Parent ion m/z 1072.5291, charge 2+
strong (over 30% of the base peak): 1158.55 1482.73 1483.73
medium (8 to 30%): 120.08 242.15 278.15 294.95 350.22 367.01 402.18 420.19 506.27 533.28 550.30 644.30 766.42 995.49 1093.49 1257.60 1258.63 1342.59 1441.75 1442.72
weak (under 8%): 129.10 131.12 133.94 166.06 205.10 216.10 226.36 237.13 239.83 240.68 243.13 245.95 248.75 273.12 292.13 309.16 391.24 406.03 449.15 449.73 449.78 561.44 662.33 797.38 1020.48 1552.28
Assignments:
mz,ion
278.15,y2 +MK
391.24,y3 +I
506.27,y4 +D
766.42,y6 +FL
995.49,y8 +ND
1158.55,y9 +Y
1482.73,y12 +PQV
242.15,b2 +LQ
533.28,b5 +FGS
129.10,y1-H2O
797.38,y13-NH3++
644.30,b6-NH3
205.10,internal FG
216.10,internal SQ
273.12,internal GSQ
292.13,internal FGS
420.19,internal QFGS
120.08,F immonium
1483.73,y12 isotope
Putative peptide: LQFGSQPQVYNDFLDIMK selected as M+1
ID confidence: 0.75
Other contenders: LQFGSQ(deam)PQVYNDFLDIMK, 0.10
Deamidation and a 13C precursor both add about 1 Da.
Source protein: Paired amphipathic helix protein Sin3a (SIN3A, Q96ST3)
Position in protein: 135-152
Organism: Homo sapiens
Observed mass: 2143.044 Da (M+1 peak)

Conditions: Taxon: Homo sapiens. Digestion enzyme: trypsin. Note that fragmentation was by HCD.